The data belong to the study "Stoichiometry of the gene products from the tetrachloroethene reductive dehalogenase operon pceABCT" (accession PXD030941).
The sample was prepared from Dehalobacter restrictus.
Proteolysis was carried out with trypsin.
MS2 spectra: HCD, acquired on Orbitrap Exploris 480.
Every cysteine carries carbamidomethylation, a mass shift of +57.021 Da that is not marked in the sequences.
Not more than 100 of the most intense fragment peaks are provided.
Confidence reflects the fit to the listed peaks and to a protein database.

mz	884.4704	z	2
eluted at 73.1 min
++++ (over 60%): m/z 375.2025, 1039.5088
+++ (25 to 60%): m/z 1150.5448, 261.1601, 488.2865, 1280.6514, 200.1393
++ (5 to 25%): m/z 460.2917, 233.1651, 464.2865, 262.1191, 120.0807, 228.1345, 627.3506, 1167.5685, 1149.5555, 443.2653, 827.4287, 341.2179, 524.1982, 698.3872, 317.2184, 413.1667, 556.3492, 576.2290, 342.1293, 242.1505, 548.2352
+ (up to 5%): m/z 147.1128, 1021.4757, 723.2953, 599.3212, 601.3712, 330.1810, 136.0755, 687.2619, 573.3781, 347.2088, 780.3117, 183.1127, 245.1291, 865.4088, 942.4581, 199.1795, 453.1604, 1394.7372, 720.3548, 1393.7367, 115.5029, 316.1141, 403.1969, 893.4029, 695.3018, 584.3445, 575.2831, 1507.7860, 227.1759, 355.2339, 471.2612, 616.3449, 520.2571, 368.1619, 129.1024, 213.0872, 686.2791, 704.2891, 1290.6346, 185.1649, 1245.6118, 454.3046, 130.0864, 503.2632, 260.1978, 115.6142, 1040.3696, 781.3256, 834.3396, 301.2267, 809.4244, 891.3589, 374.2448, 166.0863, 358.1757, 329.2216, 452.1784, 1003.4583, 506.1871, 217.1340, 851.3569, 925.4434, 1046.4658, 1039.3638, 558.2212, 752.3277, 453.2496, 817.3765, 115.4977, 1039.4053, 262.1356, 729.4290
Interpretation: LFNIIQPDEAYFGLK (99%)
Modifications: none; Molecular formula: C85H126N18O23; Theoretical neutral mass: 1766.9243 Da; Protein match: Pantothenate synthetase (panC, A0A857DFI1); Residues: 141-155; Taxon: Dehalobacter restrictus; Observed mass: 1766.926 Da; Order not fixed by the main ion series: L1-F2
Identified fragments:
| m/z | ion |
|---|---|
| 375.2025 | b3 |
| 1039.5088 | y9 |
| 1150.5448 | y10-17 |
| 261.1601 | b2 |
| 488.2865 | b4 |
| 1280.6514 | y11 |
| 200.1393 | internal-NI-28 |
| 460.2917 | a4 |
| 233.1651 | a2 |
| 464.2865 | y4 |
| 262.1191 | internal-FN |
| 120.0807 | F immonium |
| 228.1345 | internal-NI |
| 627.3506 | y5 |
| 1167.5685 | y10 |
| 1149.5555 | y10-18 |
| 827.4287 | y7 |
| 341.2179 | internal-NII |
| 698.3872 | y6 |
| 317.2184 | y3 |
| 413.1667 | internal-PDEA |
| 576.2290 | internal-PDEAY |
| 342.1293 | internal-PDE |
| 242.1505 | internal-IQ |
| 147.1128 | y1 |
| 723.2953 | internal-PDEAYF |
| 601.3712 | b5 |
| 136.0755 | Y immonium |
| 573.3781 | a5 |
| 347.2088 | a3 |
| 942.4581 | y8 |
| 199.1795 | internal-II-28 |
| 1394.7372 | y12 M+1 |
| 1393.7367 | y12 |
| 316.1141 | internal-DEA |
| 584.3445 | b5-17 |
| 575.2831 | y10-18^2 |
| 1507.7860 | y13 |
| 227.1759 | internal-II |
| 355.2339 | internal-IIQ |
| 471.2612 | b4-17 |
| 520.2571 | y9^2 |
| 368.1619 | internal-YFG |
| 129.1024 | y1-18 |
| 213.0872 | internal-PD |
| 130.0864 | y1-17 |
| 260.1978 | y2 |
| 809.4244 | y7-18 |
| 358.1757 | b3-17 |
| 729.4290 | b6 |